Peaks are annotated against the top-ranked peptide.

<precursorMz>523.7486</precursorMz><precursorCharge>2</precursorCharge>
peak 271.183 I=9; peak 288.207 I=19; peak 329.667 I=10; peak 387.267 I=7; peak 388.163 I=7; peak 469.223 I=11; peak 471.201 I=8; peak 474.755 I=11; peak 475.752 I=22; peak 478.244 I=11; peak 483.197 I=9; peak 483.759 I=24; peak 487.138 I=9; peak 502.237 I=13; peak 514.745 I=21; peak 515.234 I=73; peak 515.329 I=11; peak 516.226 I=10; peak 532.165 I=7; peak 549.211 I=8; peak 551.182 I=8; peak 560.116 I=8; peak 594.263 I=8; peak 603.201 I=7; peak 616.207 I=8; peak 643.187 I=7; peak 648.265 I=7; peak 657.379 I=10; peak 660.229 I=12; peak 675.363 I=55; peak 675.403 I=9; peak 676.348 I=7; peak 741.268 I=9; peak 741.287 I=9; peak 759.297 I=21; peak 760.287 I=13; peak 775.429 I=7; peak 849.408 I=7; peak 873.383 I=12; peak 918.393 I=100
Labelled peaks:
288.207: y2
387.267: y3
515.329: y4
675.363: y5
918.393: y6
532.165: b3
660.229: b4
759.297: b5
329.667: y5-NH3²⁺
643.187: b4-NH3
741.287: b5-H2O
474.755: parent-H3PO4²⁺
514.745: parent-H2O²⁺
515.234: parent-NH3²⁺
Likeliest peptide: KY[Phospho]C[Carbamidomethyl]QVIR (confident)
Formula: C42H72N13O14PS
Source protein: Large ribosomal subunit protein uL3 (RPL3, P39023)
Location: 155-161
Protein's organism: Homo sapiens
Residues whose order the peaks leave open: I6-R7

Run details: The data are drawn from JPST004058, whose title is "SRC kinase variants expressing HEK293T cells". Source species: Homo sapiens. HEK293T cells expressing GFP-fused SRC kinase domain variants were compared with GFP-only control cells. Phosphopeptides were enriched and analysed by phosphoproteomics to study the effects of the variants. Conditions of this sample: strain: HEK293T; material: cell lysate; extract: TiO2 phosphopeptide enrichment. Protease for the digest: trypsin.